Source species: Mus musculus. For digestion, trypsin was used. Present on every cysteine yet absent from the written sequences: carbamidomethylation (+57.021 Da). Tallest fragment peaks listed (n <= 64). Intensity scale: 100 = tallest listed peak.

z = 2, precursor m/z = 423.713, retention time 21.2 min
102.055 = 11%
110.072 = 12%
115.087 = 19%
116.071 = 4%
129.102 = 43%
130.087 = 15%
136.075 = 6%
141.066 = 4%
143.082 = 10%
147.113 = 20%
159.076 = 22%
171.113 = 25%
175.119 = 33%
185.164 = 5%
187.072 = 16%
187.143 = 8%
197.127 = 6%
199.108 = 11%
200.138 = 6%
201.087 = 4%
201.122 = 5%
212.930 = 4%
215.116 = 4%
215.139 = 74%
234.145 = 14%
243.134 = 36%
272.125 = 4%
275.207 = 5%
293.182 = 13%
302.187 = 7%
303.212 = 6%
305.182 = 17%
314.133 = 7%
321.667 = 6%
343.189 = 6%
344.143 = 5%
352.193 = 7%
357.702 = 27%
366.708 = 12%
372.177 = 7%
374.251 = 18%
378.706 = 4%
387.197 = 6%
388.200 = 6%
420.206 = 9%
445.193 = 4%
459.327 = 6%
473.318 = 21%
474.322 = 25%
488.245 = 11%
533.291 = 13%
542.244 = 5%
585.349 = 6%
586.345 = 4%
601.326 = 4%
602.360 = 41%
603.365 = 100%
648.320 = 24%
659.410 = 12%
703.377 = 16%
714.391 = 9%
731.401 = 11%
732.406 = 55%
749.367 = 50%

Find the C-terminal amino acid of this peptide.
It is lysine (K).

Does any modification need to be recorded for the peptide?
No modifications to list.

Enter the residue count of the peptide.
8 amino acid residues.

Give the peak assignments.
147.113 -> y1 | 234.145 -> y2 | 305.182 -> y3 | 420.206 -> y4 | 533.291 -> y5 | 648.320 -> y6 | 749.367 -> y7 | 199.108 -> b2 | 314.133 -> b3 | 542.244 -> b5 | 129.102 -> y1-H2O | 130.087 -> y1-NH3 | 171.113 -> a2 | 344.143 -> internal DLD | 445.193 -> internal TDLD

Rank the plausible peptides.
PTDLDASK
Estimated confidence: 99%

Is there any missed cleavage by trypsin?
It has none.

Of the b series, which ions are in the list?
b2, b3 and b5.